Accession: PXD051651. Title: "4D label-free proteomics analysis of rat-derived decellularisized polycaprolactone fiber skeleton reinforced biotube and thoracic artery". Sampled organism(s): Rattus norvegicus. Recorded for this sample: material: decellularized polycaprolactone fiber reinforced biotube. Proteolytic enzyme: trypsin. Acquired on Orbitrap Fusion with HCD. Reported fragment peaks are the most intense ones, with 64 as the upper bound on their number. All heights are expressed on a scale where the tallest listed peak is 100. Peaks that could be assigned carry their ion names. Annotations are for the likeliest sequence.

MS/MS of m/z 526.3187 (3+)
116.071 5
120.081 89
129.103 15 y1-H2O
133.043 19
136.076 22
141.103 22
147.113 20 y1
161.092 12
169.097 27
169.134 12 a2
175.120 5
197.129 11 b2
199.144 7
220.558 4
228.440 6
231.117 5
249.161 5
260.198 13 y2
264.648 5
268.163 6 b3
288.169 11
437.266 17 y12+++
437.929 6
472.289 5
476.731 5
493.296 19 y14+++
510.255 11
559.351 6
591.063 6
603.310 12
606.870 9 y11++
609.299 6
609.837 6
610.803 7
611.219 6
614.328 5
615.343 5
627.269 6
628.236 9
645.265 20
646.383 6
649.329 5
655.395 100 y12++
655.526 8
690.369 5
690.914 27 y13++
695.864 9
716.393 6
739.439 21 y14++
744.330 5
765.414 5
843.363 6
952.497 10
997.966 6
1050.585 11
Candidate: VPAPTVVRPSALELK, very likely, 90%
Modifications: none; Formula: C72H125N19O20; Calculated mass: 1575.9348 Da; Error: -0.4 ppm; Share of listed intensity explained: 38%; Cleavages seen: 6 of 14; Source protein: Formin-like 1 (Fmnl1, A0A8I5ZYX6); Residues: 470-484; Precursor neutral mass: 1575.934 Da; Residues whose order the peaks leave open: T5-E13